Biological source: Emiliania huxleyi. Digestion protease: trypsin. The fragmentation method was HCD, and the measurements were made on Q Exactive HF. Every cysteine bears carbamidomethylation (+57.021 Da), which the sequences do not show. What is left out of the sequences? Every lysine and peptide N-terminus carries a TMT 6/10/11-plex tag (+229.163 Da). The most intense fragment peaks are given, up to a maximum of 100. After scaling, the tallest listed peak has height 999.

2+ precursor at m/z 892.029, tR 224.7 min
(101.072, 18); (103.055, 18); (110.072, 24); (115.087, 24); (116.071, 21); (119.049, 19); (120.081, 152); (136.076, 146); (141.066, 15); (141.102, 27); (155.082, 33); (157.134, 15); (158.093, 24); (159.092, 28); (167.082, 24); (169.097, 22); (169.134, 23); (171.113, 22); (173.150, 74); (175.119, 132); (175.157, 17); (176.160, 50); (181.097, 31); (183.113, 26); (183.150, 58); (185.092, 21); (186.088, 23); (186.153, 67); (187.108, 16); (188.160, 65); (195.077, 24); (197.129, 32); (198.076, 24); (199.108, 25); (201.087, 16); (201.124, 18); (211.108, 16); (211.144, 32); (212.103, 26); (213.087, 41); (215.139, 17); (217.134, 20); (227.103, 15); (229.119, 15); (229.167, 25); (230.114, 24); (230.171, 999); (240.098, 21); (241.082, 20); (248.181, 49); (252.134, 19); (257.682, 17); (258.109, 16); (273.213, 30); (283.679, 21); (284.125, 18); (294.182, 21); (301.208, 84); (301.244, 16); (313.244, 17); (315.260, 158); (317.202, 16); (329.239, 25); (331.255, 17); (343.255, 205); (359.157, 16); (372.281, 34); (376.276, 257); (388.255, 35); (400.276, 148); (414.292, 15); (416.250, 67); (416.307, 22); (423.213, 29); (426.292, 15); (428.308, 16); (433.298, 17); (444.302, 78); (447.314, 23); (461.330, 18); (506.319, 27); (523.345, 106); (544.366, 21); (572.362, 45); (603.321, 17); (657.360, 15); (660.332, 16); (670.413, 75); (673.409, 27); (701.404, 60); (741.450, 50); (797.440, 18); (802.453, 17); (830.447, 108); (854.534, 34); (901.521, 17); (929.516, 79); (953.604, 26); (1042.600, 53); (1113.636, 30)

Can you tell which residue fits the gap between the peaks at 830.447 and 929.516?
A difference of 99.069 is observed; it matches valine (V), residue mass 99.068.

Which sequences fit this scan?
LTQEEVLAFFK
Confidence: confident
Next best: none

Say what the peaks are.
- y1, 376.276
- y2, 523.345
- y3, 670.413
- y4, 741.450
- y5, 854.534
- y6, 953.604
- b1, 343.255
- b2, 444.302
- b3, 572.362
- b4, 701.404
- b5, 830.447
- b6, 929.516
- b7, 1042.600
- b8, 1113.636
- y2-17, 506.319
- b2-18, 426.292
- a1, 315.260
- a2, 416.307
- a3, 544.366
- a4, 673.409
- a5, 802.453
- a6, 901.521
- internal TQE, 359.157
- imm. Q, 101.072
- imm. F, 120.081
- intact tag, 230.171

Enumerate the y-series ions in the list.
y1, y2, y3, y4, y5 and y6.